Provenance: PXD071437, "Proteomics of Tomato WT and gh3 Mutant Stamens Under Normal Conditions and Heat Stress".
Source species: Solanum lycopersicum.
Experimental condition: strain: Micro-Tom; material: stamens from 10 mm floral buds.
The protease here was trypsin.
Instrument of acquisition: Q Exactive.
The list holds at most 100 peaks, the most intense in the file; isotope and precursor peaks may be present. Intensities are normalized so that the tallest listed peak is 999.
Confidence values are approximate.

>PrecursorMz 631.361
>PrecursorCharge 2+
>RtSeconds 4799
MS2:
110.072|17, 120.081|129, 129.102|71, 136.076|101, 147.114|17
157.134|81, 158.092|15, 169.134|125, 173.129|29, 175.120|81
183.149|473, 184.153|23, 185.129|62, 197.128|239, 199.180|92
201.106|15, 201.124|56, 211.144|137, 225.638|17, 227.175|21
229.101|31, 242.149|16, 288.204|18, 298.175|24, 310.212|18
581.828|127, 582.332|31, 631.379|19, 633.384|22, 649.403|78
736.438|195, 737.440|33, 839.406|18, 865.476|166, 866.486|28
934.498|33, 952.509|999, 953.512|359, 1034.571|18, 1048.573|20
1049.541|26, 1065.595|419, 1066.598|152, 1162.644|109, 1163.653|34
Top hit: VPISESFTLLR
Confidence in the match: 99%
Other candidates: none in contention
Modifications: none | Calculated monoisotopic mass: 1260.7078 Da | Intensity explained: 89% | Neutral mass: 1260.707 Da | Residues the ladder does not order: F7-L9
Marked peaks:
ion	m/z
y1	175.120
y2	288.204
y5	649.403
y6	736.438
y7	865.476
y8	952.509
y9	1065.595
y10	1162.644
y10++	581.828
b2	197.128
b3	310.212
y1-NH3	158.092
y8-H2O	934.498
y9-NH3	1048.573
a2	169.134
internal IS-CO	173.129
internal PI-CO	183.149
internal LL-CO	199.180
internal IS	201.124
internal PI	211.144
internal LL	227.175
internal PIS	298.175
imm F	120.081
internal PI-CO 13C	184.153
y10++ 13C	582.332
y6 13C	737.440
y7 13C	866.486
y8 13C	953.512
y9 13C	1066.598
y10 13C	1163.653